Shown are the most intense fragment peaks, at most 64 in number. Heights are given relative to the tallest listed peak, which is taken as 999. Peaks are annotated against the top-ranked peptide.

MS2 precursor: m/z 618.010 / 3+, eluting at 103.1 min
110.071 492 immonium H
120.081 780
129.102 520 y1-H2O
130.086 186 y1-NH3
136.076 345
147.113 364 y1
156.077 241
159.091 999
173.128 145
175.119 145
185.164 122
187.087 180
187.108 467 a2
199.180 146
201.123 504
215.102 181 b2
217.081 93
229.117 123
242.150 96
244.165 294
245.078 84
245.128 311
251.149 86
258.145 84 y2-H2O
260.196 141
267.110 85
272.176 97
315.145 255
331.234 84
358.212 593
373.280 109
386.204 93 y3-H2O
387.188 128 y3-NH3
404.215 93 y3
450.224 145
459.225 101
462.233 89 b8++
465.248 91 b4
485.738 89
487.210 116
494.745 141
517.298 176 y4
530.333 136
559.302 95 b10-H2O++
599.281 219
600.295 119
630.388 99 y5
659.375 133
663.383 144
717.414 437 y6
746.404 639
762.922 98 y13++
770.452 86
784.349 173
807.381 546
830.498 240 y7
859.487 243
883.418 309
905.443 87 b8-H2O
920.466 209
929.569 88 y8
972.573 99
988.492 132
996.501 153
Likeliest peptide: DVIHNSKEVLSLLQEK
Posterior probability: 99%
Also possible: nothing close
PTMs: none
Calculated mass: 1851.0102 Da
Bonds covered: 10 of 15
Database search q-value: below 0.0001
Protein match: Monofunctional C1-tetrahydrofolate synthase, mitochondrial (Mthfd1l, Q3V3R1)
Neutral mass: 1851.008 Da
Residues the ladder does not order: D1-V2, N5-E8, Q14-E15

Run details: Species: Mus musculus. For digestion, trypsin was used. Acquisition details: instrument Orbitrap Exploris 480, fragmentation HCD.